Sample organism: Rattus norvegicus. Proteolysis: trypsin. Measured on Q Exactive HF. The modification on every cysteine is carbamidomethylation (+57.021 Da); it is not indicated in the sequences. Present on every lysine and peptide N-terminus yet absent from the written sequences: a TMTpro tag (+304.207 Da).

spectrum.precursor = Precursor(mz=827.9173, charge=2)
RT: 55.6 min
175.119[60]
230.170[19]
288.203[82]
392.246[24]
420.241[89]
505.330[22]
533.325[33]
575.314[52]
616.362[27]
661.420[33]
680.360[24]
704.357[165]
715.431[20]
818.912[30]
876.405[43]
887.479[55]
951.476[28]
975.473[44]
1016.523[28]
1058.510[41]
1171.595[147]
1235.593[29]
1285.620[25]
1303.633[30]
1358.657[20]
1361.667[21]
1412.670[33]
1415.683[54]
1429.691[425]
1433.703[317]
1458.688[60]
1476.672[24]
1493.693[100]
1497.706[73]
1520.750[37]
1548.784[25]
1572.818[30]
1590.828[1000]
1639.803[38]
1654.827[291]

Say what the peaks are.
175.119 y1 +R
288.203 y2 +L
575.314 y5 +ASE
704.357 y6 +E
876.405 y8 +GD
975.473 y9 +V
1235.593 y11 +LM[+15.9949]
420.241 b1 +D
533.325 b2 +L
680.360 b3 +M[+15.9949]
951.476 b6 +VGD
1058.510 y10-CH4SO
1171.595 y11-CH4SO
616.362 b3-CH4SO
715.431 b4-CH4SO
887.479 b6-CH4SO
1016.523 b7-CH4SO
1303.633 b10-CH4SO
392.246 a1
505.330 a2
818.912 precursor-H2O++
1654.827 precursor

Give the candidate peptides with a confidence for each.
{"DLM[+15.9949]VGDEASELR": 0.99}

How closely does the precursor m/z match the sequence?
The error is -0.2 ppm relative to the theoretical m/z of 827.9175.

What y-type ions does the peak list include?
y1, y2, y5, y6, y8, y9 and y11.